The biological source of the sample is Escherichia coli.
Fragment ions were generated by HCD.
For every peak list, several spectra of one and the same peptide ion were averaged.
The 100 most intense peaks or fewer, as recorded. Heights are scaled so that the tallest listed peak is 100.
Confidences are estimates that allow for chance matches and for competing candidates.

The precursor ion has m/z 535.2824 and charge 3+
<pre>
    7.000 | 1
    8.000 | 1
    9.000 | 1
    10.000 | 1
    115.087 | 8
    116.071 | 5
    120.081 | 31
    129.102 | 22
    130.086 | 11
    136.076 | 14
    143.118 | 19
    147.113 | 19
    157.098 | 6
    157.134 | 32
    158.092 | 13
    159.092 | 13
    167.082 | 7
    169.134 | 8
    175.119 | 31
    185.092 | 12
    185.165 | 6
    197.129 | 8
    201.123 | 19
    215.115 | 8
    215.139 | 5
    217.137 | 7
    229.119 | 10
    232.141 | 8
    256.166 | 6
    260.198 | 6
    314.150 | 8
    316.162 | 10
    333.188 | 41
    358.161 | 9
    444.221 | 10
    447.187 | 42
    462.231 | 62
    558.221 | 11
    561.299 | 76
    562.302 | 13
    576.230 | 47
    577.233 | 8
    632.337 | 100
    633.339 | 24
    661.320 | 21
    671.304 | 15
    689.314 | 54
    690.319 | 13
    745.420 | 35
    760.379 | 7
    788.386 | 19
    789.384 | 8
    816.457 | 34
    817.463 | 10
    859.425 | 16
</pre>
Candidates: {"PSFDELVALAVETGR": "99%"}
Calculated mass: 1602.8253 Da
Share of listed intensity explained: 82%
Cleavages seen: 12 of 14
Protein match: PTS system mannose-specific EIIAB component (manX, P69797)
Taxon: Escherichia coli
Order not shown by the fragments: P1-S2, F3-D4
Annotation: 120.081 Imm-F; 157.098 a2+; 158.092 y1-NH3+; 167.082 b2-H2O+; 175.119 y1+; 185.092 b2+; 201.123 int. VE-CO; 215.115 y2-NH3+; 229.119 int. VE; 232.141 y2+; 256.166 int. ALA; 314.150 b3-H2O+; 316.162 y3-NH3+; 333.188 y3+; 358.161 int. DEL; 444.221 y4-H2O+; 447.187 b4+; 462.231 y4+; 558.221 b5-H2O+; 561.299 y5+; 562.302 y5+ M+1; 576.230 b5+; 577.233 b5+ M+1; 632.337 y6+; 633.339 y6+ M+1; 661.320 a6+; 671.304 b6-H2O+; 689.314 b6+; 690.319 b6+ M+1; 745.420 y7+; 760.379 a7+; 788.386 b7+; 789.384 b7+ M+1; 816.457 y8+; 817.463 y8+ M+1; 859.425 b8+